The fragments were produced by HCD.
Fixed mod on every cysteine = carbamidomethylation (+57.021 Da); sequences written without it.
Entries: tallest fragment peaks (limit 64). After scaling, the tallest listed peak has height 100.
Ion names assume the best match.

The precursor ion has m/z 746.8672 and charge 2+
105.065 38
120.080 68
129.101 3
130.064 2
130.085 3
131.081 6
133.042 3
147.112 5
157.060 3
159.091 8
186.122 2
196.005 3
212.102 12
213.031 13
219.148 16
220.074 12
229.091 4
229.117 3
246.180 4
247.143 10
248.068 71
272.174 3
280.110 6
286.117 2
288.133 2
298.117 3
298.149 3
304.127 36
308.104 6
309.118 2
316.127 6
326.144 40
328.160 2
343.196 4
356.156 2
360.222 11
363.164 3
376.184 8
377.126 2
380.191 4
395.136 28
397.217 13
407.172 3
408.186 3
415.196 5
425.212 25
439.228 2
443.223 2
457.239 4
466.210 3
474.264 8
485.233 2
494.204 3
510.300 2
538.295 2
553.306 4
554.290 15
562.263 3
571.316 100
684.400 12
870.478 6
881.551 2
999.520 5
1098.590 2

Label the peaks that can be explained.
147.112 [y1]; 246.180 [y2]; 360.222 [y3]; 474.264 [y4]; 571.316 [y5]; 684.400 [y6]; 870.478 [y7]; 999.520 [y8]; 1098.590 [y9]; 248.068 [b2]; 395.136 [b3]; 494.204 [b4]; 129.101 [y1-H2O]; 130.085 [y1-NH3]; 343.196 [y3-NH3]; 457.239 [y4-NH3]; 554.290 [y5-NH3]; 377.126 [b3-H2O]; 220.074 [a2]; 466.210 [a4]; 212.102 [int. PN]; 219.148 [int. FV-CO]; 229.091 [int. NN]; 229.117 [int. VE]; 247.143 [int. FV]; 280.110 [int. CF-CO]; 288.133 [int. EW-CO]; 298.117 [int. EW-H2O]; 308.104 [int. CF]; 316.127 [int. EW]; 326.144 [int. PNN]; 328.160 [int. NNV]; 376.184 [int. FVE]; 407.172 [int. CFV]; 415.196 [int. VEW]; 425.212 [int. PNNV]; 439.228 [int. IPNN]; 562.263 [int. FVEW]; 120.080 [immonium F]; 133.042 [immonium C(cam)]; 159.091 [immonium W]

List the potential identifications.
SCFVEWIPNNVK (confidence 0.99)

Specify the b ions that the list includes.
b2, b3 and b4.

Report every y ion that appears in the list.
y1, y2, y3, y4, y5, y6, y7, y8 and y9.

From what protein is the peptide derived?
Tubulin beta-1 chain (TUBB1, Q9H4B7), residues 339 to 350.

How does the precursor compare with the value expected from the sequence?
Calculated m/z: 746.8663; error: +1.2 ppm.